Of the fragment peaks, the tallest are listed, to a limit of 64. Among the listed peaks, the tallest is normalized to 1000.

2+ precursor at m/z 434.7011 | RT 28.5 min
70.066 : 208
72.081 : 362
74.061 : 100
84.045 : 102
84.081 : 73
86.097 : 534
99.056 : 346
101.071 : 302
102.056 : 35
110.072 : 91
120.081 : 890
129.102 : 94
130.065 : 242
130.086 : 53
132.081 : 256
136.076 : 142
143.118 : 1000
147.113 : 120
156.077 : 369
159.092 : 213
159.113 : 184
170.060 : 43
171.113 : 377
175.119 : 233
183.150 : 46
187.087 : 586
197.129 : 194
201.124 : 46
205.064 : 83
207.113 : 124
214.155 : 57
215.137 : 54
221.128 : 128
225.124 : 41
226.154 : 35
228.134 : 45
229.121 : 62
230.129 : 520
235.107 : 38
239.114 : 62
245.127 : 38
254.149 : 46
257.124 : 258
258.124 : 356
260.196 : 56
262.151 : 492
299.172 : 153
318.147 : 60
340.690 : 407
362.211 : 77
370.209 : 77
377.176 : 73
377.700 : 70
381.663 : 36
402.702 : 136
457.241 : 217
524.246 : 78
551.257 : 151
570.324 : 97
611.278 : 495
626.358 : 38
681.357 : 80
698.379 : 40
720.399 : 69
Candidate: AWSFDSR [high]
Modifications: none; Chemical formula: C39H53N11O12; Intensity explained: 28%; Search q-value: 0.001; Observed mass: 867.388 Da; Stretches of unproven order: A1-W2
Fragment ions: y1 (175.119); y2 (262.151); y3 (377.176); y4 (524.246); y5 (611.278); b2 (258.124); y2-NH3 (245.127); a2 (230.129); immonium F (120.081); immonium W (159.092)

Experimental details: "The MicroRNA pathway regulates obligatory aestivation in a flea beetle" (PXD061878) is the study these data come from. This one is from Psylliodes chrysocephalus. Sample conditions: material: whole body, adult females (pool of 4). The peptides come from proteins digested with trypsin. Fragmentation: HCD; instrument: Q Exactive.